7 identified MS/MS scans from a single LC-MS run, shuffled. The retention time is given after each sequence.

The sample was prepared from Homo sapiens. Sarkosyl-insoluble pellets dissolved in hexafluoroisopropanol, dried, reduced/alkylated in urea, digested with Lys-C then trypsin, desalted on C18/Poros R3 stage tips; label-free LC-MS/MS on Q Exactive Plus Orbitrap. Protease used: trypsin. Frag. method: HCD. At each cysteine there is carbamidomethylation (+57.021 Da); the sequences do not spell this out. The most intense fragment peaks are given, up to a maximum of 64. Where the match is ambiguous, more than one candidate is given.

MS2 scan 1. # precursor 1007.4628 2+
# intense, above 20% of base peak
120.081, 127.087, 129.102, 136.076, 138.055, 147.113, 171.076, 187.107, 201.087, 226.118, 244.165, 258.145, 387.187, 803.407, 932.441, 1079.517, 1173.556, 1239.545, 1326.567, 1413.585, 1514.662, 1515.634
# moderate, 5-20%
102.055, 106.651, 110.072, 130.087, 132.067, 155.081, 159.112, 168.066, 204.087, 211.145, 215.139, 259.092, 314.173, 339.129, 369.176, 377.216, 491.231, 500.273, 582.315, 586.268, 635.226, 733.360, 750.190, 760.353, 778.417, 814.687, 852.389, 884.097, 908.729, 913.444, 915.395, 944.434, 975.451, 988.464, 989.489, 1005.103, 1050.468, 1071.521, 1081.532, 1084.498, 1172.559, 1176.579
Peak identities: 147.11 = y1; 377.22 = y3; 803.41 = y7; 932.44 = y8; 1079.52 = y9; 1239.55 = y10; 1326.57 = y11; 1514.66 = y13; 187.11 = b2; 258.15 = b3; 387.19 = b4; 500.27 = b5; 129.10 = y1-18; 130.09 = y1-17; 369.18 = b4-18; 159.11 = a2; 201.09 = internal AE; 215.14 = internal IT; 314.17 = internal AEI; 102.06 = immonium E; 120.08 = immonium F
Putative peptide: SVAEITSSCFEPNSQMVK - high
Retention time: 120.4 min

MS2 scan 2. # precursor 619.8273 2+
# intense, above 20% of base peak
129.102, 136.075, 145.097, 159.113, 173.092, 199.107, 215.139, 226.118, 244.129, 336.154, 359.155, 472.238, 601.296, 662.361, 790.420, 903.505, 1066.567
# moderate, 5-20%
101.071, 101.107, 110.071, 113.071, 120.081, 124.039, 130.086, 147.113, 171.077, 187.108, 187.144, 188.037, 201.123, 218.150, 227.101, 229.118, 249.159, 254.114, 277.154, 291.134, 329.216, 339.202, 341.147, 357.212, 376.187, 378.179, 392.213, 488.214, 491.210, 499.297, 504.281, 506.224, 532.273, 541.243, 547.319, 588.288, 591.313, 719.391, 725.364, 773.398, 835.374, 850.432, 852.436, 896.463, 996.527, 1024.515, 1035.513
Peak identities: 215.14 = y2; 499.30 = y4; 662.36 = y5; 790.42 = y6; 903.51 = y7; 1066.57 = y8; 173.09 = b2; 336.15 = b3; 896.46 = b7; 1024.52 = b8; 773.40 = y6-17; 145.10 = a2; 996.53 = a8; 101.07 = immonium Q; 136.08 = immonium Y
Putative peptide: TAYLQYRQPV - high
Retention time: 83.2 min

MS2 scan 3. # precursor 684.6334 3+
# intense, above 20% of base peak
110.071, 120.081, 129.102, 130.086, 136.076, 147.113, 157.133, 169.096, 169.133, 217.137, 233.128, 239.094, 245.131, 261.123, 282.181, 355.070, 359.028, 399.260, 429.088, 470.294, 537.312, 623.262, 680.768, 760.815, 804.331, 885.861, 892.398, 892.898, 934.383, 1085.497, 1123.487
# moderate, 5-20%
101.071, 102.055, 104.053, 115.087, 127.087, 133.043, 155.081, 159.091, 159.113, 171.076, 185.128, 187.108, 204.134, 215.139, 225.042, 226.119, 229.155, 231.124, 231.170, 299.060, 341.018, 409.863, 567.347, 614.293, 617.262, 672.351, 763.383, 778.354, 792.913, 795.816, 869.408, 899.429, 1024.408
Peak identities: 147.11 = y1; 204.13 = y2; 899.43 = y7; 1085.50 = y9; 760.82 = y13^2; 804.33 = y14^2; 885.86 = y15^2; 934.38 = y16^2; 623.26 = y16^3; 185.13 = b2; 282.18 = b3; 129.10 = y1-18; 130.09 = y1-17; 187.11 = y2-17; 795.82 = y14-17^2; 157.13 = a2; 102.06 = immonium E; 104.05 = immonium M; 120.08 = immonium F; 133.04 = immonium C(cam); 136.08 = immonium Y
Putative peptide: LAPYSGCSMGEYFRDNGK - high
Retention time: 109.2 min

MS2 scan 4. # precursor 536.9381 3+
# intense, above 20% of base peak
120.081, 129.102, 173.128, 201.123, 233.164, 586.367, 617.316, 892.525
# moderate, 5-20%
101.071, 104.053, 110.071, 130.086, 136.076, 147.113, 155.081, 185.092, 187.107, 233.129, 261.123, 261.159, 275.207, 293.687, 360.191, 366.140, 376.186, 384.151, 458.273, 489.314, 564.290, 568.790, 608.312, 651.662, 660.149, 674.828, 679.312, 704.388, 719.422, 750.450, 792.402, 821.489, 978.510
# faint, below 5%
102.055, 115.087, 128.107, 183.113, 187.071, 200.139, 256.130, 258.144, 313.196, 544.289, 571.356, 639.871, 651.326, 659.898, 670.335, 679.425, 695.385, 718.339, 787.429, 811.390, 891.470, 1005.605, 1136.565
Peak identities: 147.11 = y1; 564.29 = y4; 679.31 = y5; 792.40 = y6; 891.47 = y7; 978.51 = y8; 1136.57 = y10; 568.79 = y10^2; 617.32 = y11^2; 674.83 = y12^2; 261.16 = b2; 376.19 = b3; 718.34 = b7; 129.10 = y1-18; 130.09 = y1-17; 608.31 = y11-18^2; 233.16 = a2; 256.13 = internal PGT; 120.08 = immonium F
Putative peptide: FLDPGTSVLDTCRK - high
Retention time: 103.8 min

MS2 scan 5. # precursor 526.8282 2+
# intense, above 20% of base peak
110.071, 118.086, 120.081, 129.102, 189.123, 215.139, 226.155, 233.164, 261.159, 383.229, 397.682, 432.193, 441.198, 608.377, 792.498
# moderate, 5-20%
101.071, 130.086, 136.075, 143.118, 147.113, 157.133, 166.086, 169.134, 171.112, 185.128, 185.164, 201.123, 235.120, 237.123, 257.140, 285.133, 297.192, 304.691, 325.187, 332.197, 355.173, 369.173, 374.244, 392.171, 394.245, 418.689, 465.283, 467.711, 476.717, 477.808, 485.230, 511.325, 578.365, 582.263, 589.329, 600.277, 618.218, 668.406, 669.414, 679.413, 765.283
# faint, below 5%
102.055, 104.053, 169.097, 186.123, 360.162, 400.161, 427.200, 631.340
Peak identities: 118.09 = y1; 215.14 = y2; 383.23 = y4; 511.33 = y5; 608.38 = y6; 304.69 = y6^2; 679.41 = y7; 792.50 = y8; 261.16 = b2; 374.24 = b3; 233.16 = a2; 157.13 = internal LA-28; 169.10 = internal AP; 185.13 = internal LA; 226.16 = internal PK; 297.19 = internal APK; 332.20 = internal FLA; 394.25 = internal APKP; 120.08 = immonium F
Putative peptide: LFLAPKPAPV - high
Retention time: 116.5 min

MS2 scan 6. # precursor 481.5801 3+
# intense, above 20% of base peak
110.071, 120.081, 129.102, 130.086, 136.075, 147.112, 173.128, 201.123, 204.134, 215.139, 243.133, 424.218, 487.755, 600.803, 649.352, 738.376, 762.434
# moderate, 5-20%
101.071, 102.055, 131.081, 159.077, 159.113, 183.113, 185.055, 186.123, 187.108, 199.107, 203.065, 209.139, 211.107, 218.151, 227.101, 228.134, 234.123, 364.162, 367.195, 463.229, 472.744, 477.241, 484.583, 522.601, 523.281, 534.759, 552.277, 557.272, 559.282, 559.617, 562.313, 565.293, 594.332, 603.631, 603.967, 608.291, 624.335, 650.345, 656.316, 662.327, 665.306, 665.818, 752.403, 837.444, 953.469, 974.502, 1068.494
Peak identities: 147.11 = y1; 204.13 = y2; 367.20 = y3; 424.22 = y4; 523.28 = y5; 624.34 = y6; 738.38 = y7; 837.44 = y8; 974.50 = y9; 487.76 = y9^2; 552.28 = y10^2; 600.80 = y11^2; 243.13 = b2; 129.10 = y1-18; 130.09 = y1-17; 186.12 = y2-18; 187.11 = y2-17; 656.32 = y12-18^2; 215.14 = a2; 364.16 = internal PEH; 463.23 = internal PEHV; 102.06 = immonium E; 110.07 = immonium H; 136.08 = immonium Y
Putative peptide: IEPEHVNTVGYGK - high
Retention time: 43.8 min

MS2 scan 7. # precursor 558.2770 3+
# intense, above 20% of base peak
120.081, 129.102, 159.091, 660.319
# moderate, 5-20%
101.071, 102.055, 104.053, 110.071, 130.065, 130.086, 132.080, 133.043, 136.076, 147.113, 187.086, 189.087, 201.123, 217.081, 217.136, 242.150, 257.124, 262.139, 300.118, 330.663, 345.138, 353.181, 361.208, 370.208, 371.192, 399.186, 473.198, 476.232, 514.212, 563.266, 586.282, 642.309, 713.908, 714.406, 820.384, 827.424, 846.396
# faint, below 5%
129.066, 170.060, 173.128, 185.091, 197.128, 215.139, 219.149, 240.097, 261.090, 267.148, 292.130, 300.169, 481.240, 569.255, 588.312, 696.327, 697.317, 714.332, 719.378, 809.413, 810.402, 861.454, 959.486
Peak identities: 147.11 = y1; 262.14 = y2; 361.21 = y3; 476.23 = y4; 563.27 = y5; 660.32 = y6; 330.66 = y6^2; 846.40 = y7; 959.49 = y8; 217.08 = b2; 345.14 = b3; 473.20 = b4; 586.28 = b5; 827.42 = b7; 129.10 = y1-18; 130.09 = y1-17; 642.31 = y6-18; 569.26 = b5-17; 696.33 = b6-18; 697.32 = b6-17; 809.41 = b7-18; 810.40 = b7-17; 189.09 = a2; 185.09 = internal PS; 242.15 = internal QL; 257.12 = internal QQ; 300.12 = internal PSD; 300.17 = internal LW; 370.21 = internal QQL; 399.19 = internal PSDV; 514.21 = internal PSDVD; 101.07 = immonium Q; 102.06 = immonium E; 159.09 = immonium W
Putative peptide: SEQQLQLWPSDVDK - high
Retention time: 135.5 min